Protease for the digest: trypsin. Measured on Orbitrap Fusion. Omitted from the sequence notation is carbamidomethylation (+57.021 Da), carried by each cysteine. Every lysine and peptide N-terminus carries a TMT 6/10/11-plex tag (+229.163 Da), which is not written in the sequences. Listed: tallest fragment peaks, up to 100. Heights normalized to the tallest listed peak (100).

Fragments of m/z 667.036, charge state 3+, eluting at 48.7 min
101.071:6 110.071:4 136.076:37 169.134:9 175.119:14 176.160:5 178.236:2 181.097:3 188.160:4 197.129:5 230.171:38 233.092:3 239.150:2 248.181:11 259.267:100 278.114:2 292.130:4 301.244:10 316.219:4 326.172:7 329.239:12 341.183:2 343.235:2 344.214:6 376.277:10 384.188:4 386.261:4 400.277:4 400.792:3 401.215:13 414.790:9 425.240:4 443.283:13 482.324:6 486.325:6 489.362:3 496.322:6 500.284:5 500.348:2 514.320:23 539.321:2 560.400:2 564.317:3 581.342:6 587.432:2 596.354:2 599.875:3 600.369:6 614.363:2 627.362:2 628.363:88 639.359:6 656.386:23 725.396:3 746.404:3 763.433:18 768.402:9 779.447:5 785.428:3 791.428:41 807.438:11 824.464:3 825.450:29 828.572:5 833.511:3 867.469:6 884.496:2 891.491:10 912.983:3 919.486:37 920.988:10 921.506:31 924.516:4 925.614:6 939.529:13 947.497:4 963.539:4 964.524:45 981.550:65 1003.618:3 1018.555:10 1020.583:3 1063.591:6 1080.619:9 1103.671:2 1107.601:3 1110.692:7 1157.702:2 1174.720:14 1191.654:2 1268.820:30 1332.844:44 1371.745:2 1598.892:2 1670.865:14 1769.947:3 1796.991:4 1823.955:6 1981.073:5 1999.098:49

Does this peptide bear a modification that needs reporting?
Modifications to report: none.

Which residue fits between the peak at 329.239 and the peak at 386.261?
Between the peaks lies a gap of 57.022, matching glycine (G), for which the residue mass is 57.021.

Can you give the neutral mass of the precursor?
It is 1998.086 Da, since (m/z − 1.00728) × 3 gives that value.

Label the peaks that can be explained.
| m/z | ion |
|---|---|
| 101.071 | immonium Q |
| 136.076 | immonium Y |
| 169.134 | int VP-28 |
| 175.119 | y1 |
| 197.129 | int VP |
| 230.171 | tag ion |
| 278.114 | int NY |
| 292.130 | int YQ |
| 301.244 | a1 |
| 326.172 | int PVE |
| 329.239 | b1 |
| 384.188 | y3-17 |
| 386.261 | b2 |
| 401.215 | y3 |
| 425.240 | int VPVE |
| 443.283 | b3 |
| 486.325 | a4 |
| 514.320 | b4 |
| 581.342 | int PVEVR |
| 600.369 | a5 |
| 628.363 | b5 |
| 639.359 | y5-17 |
| 656.386 | y5 |
| 763.433 | a6 |
| 768.402 | y6-17 |
| 785.428 | y6 |
| 791.428 | b6 |
| 867.469 | y7-17 |
| 884.496 | y7 |
| 891.491 | a7 |
| 919.486 | b7 |
| 963.539 | y8-18 |
| 964.524 | y8-17 |
| 981.550 | y8 |
| 1018.555 | b8 |
| 1063.591 | y9-17 |
| 1080.619 | y9 |
| 1191.654 | y10-17 |
| 1371.745 | y11 |
| 1598.892 | b13 |
| 1670.865 | y15 |
| 1999.098 | parent |

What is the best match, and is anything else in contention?
  VGGANYQVPVEVRPER, probability 99%

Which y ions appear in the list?
y1, y3, y5, y6, y7, y8, y9, y11 and y15.